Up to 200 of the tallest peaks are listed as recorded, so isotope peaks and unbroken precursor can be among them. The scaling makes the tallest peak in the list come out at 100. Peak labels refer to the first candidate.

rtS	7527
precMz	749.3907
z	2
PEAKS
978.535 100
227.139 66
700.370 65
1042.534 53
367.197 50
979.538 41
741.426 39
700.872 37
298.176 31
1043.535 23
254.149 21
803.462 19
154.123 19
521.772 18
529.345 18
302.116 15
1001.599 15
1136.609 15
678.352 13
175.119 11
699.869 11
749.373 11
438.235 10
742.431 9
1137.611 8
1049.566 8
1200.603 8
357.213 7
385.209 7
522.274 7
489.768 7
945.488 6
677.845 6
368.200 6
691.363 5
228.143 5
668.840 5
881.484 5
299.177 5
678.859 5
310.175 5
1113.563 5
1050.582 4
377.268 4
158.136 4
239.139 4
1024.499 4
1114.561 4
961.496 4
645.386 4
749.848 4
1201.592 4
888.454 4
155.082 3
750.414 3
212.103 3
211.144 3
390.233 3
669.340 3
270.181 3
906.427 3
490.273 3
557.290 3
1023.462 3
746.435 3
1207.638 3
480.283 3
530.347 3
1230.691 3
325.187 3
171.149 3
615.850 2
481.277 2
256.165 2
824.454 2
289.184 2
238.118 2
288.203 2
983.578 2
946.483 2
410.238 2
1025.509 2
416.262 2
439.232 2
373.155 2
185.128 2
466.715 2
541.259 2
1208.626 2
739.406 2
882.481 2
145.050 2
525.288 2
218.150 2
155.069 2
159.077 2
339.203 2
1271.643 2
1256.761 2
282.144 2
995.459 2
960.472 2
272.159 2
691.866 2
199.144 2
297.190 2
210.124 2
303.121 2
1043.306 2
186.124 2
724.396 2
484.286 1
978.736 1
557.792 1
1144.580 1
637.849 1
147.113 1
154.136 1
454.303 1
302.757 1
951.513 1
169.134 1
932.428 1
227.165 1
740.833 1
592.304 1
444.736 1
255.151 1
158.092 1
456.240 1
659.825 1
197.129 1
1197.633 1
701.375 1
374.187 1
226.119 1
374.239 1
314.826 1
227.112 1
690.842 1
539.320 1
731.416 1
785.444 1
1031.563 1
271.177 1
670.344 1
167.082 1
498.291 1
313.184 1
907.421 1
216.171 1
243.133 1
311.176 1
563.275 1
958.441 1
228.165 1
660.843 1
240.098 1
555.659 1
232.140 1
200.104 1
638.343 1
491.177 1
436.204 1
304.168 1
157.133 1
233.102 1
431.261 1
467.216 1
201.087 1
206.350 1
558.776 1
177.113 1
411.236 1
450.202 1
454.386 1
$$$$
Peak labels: y1 175.119, y2 288.203, y3 416.262, y4 529.345, y6 741.426, y7 888.454, y7^2 444.736, y8 945.488, y9 1042.534, y9^2 521.772, y10 1113.563, y10^2 557.290, y11 1200.603, y12 1271.643, b2 227.139, b3 298.176, b4 385.209, b5 456.240, y1-NH3 158.092, y2-NH3 271.177, y6-NH3 724.396, y8-CH4SO 881.484, y9-CH4SO 978.535, y9-CH4SO^2 489.768, y10-CH4SO 1049.566, y10-CH4SO^2 525.288, y11-CH4SO 1136.609, y12-CH4SO 1207.638, b4-H2O 367.197, b5-H2O 438.235, b7-H2O 592.304, a2 199.144, a3 270.181, a4 357.213, int(PG) 155.082, int(LA-CO) 157.133, int(AS) 159.077, int(LA) 185.128, int(APG) 226.119, int(LAS-H2O) 254.149, int(LAS) 272.159, int(PGM[Oxidation]) 302.116, int(APGM[Oxidation]) 373.155, b2+i 228.143, int(LAS-H2O)+i 255.151, b3+i 299.177, int(PGM[Oxidation])+i 303.121, b4-H2O+i 368.200, y9-CH4SO^2+i 490.273, y9^2+i 522.274, y4+i 530.347, y10^2+i 557.792, y6+i 742.431, y8-CH4SO+i 882.481, y8+i 946.483, y9-CH4SO+i 979.538, y9+i 1043.535, y10+i 1114.561, y11-CH4SO+i 1137.611
First choice: [Acetyl]-ALASAPGM[Oxidation]PDLQLR
Certainty: 99%
Modified residues: acetylation on the N-terminus and oxidation on M8 | Intensity explained: 62% | Bond coverage: 11 of 13 | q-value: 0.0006 | From protein: Protein FAM184A/B N-terminal domain-containing protein (CHLRE_12g502700v5, A0A2K3D349) | Residues: 2-15 | Observed mass: 1496.767 Da

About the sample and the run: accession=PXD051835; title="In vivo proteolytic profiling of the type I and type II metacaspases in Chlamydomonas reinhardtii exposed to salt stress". The sample comes from Chlamydomonas reinhardtii. Proteolysis was carried out with trypsin. Instrument: Q Exactive HF; fragmentation: HCD.